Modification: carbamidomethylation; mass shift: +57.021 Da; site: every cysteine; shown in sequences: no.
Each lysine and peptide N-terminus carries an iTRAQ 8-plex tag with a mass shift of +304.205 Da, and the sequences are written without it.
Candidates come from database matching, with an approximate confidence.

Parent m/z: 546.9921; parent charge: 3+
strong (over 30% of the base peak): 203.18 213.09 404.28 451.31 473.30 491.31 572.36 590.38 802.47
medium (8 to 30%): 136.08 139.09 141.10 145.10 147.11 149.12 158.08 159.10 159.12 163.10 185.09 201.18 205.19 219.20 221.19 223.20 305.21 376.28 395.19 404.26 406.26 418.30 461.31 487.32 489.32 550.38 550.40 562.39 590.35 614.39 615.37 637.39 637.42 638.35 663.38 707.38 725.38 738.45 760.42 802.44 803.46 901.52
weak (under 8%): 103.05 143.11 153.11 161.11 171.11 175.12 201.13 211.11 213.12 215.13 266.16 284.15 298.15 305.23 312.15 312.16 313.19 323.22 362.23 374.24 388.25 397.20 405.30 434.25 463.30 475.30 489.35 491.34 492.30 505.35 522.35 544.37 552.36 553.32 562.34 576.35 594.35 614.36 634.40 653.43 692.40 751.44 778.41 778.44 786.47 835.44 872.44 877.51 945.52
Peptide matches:
#1 VSVPDVTSVK, probability 0.90
Chemical formula: C59[13C]14H127N17[15N]2O22
Calculated mass: 1637.9813 Da
Cleavages seen: 8 of 9
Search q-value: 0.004
Protein: Titin (TTN, A0ABI8A553)
Measured neutral mass: 1637.954 Da
Order not shown by the fragments: P4-D5
Labelled peaks: 305.21 = cleaved tag, 376.28 = a1, 404.28 = b1, 451.31 = y1, 473.30 = b2-H2O, 491.31 = b2, 550.38 = y2, 562.39 = a3, 572.36 = b3-H2O, 590.38 = b3, 637.42 = y3, 802.47 = b5, 901.52 = b6

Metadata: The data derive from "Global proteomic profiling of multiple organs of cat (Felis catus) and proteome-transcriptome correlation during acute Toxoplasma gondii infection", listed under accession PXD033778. Derived from Felis catus. Sample details: time: 7 days post-infection. The protease used was trypsin. MS used: TripleTOF 5600.